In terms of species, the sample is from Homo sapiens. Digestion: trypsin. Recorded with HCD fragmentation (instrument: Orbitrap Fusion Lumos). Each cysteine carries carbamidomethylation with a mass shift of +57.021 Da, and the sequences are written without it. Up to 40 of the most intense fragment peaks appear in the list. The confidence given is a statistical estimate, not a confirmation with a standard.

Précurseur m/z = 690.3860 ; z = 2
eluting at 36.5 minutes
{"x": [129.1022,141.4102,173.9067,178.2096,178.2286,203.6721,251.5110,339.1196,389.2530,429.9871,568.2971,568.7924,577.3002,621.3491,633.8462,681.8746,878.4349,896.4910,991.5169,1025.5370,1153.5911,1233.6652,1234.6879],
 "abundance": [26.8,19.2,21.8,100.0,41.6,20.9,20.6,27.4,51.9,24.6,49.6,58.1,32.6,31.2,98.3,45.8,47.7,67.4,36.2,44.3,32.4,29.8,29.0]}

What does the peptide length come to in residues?
Its length is 10 residues.

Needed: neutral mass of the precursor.
1378.757 Da, i.e. (m/z − 1.00728) × 2.

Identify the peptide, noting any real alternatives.
* ILQEHEQIK[GG]K	95%

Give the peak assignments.
m/z 129.1022: y1-H2O
m/z 389.2530: y2
m/z 568.2971: y8-H2O++
m/z 568.7924: y8-NH3++
m/z 577.3002: y8++
m/z 633.8462: y9++
m/z 681.8746: prec-NH3++
m/z 878.4349: b7
m/z 896.4910: y6
m/z 991.5169: b8
m/z 1025.5370: y7
m/z 1153.5911: y8
m/z 1233.6652: b9